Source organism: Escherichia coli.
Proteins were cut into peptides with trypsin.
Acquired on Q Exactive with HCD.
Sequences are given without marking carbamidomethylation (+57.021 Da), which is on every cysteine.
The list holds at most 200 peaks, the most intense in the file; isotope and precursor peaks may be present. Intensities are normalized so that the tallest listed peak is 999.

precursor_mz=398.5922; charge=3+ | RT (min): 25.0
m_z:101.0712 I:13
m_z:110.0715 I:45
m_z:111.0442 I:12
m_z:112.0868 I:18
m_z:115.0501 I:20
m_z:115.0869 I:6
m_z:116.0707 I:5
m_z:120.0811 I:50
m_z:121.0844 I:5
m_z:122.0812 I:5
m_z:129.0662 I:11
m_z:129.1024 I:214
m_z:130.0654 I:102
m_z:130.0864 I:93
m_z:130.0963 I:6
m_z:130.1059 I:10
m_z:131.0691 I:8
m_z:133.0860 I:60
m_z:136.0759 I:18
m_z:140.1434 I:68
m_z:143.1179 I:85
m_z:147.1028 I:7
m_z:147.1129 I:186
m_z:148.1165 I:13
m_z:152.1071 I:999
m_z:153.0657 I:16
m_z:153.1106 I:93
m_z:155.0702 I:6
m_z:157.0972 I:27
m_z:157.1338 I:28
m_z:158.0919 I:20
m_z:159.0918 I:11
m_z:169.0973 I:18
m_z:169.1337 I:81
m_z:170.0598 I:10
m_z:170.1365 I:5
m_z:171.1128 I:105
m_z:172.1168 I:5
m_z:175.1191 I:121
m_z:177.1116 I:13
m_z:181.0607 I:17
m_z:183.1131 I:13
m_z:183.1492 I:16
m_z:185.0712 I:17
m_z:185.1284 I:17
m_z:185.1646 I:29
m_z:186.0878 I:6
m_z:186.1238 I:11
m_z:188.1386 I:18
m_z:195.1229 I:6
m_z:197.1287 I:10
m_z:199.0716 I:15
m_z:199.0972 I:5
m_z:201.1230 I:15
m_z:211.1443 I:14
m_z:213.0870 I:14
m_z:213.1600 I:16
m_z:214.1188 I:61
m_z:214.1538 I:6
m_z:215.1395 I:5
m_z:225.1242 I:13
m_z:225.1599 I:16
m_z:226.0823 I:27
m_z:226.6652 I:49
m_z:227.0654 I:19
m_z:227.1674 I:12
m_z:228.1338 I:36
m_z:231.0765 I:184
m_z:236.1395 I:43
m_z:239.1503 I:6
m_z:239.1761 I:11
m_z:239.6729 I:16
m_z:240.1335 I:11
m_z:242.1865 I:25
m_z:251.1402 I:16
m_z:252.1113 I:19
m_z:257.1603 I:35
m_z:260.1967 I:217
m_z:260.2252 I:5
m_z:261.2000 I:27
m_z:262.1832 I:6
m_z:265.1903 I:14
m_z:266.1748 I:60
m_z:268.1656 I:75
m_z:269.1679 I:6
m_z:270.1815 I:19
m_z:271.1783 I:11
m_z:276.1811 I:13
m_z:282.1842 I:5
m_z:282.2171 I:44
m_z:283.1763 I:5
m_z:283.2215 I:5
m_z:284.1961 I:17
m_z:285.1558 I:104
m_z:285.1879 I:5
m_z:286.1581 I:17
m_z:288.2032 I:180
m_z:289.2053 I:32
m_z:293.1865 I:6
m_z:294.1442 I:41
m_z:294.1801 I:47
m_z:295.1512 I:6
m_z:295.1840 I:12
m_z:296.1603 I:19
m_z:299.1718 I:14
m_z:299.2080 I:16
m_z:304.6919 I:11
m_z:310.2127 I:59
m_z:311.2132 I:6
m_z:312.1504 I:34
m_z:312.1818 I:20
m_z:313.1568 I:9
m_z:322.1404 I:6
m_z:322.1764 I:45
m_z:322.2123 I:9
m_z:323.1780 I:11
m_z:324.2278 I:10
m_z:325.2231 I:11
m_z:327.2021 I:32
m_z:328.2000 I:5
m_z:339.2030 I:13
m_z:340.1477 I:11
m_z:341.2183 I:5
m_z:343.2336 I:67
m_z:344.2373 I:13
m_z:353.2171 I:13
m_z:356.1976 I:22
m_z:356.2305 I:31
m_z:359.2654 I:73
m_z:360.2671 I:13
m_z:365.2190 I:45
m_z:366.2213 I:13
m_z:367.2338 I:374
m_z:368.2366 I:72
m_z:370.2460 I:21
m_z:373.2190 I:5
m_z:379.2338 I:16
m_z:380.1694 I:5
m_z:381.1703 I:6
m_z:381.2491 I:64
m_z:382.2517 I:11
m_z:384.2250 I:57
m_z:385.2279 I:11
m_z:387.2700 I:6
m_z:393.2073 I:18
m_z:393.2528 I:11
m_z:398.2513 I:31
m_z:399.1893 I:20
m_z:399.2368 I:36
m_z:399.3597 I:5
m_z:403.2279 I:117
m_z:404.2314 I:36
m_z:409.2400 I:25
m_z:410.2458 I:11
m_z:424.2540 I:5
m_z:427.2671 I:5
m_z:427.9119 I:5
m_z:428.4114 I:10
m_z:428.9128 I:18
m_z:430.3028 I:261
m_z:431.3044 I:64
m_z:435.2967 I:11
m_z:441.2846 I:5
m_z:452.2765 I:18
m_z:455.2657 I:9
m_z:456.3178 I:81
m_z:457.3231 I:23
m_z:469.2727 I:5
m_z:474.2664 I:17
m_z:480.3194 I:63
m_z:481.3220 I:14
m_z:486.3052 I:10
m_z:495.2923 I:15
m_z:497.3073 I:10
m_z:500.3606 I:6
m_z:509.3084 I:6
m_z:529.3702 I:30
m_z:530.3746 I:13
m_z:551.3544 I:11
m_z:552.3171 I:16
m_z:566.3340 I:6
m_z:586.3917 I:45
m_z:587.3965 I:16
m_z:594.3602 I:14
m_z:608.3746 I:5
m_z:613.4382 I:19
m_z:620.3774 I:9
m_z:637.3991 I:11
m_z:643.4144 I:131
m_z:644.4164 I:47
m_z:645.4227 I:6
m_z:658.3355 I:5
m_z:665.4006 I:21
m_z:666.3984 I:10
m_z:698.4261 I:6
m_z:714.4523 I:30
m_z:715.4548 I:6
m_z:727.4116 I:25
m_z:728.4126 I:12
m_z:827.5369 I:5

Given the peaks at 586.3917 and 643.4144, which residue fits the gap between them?
That is a gap of 57.0227, so it matches glycine (G) (residue mass 57.0215).

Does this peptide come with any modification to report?
Reportable modification: yes; crotonylation on K3.

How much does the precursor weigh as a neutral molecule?
1192.755 Da [(m/z − 1.00728) × 3].

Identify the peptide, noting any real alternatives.
VAK[+68.0262]LAGGVAVIK 0.99

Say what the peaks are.
* 367.2338 = b3
* 430.3028 = y4
* 260.1967 = y2
* 129.1024 = y1-H2O
* 147.1129 = y1
* 643.4144 = y7
* 171.1128 = b2
* 285.1558 = internal AGGV
* 130.0864 = y1-NH3
* 143.1179 = a2
* 359.2654 = y3
* 368.2366 = b3 iso1
* 431.3044 = y4 iso1
* 381.2491 = internal AK[+68.0262]L
* 480.3194 = b4
* 214.1188 = internal GGV
* 644.4164 = y7 iso1
* 586.3917 = y6
* 228.1338 = internal GVA
* 327.2021 = internal GVAV
* 529.3702 = y5
* 714.4523 = y8
* 261.2000 = y2 iso1
* 242.1865 = y2-H2O
* 665.4006 = b7
* 270.1815 = internal VAV
* 284.1961 = internal AVI
* 286.1581 = internal AGGV iso1
* 587.3965 = y6 iso1
* 481.3220 = b4 iso1
* 265.1903 = y5^2+
* 299.1718 = internal LAGG
* 360.2671 = y3 iso1
* 276.1811 = b5^2+
* 148.1165 = y1 iso1
* 530.3746 = y5 iso1
* 382.2517 = internal AK[+68.0262]L iso1
* 304.6919 = b6^2+
* 637.3991 = a7
* 551.3544 = b5
* 666.3984 = b7 iso1
* 322.2123 = y7^2+
* 715.4548 = y8 iso1
* 186.0878 = internal AGG
* 645.4227 = y7 iso2
* 827.5369 = y9
* 608.3746 = b6
* 285.1879 = y6-NH3^2+
* 172.1168 = b2 iso1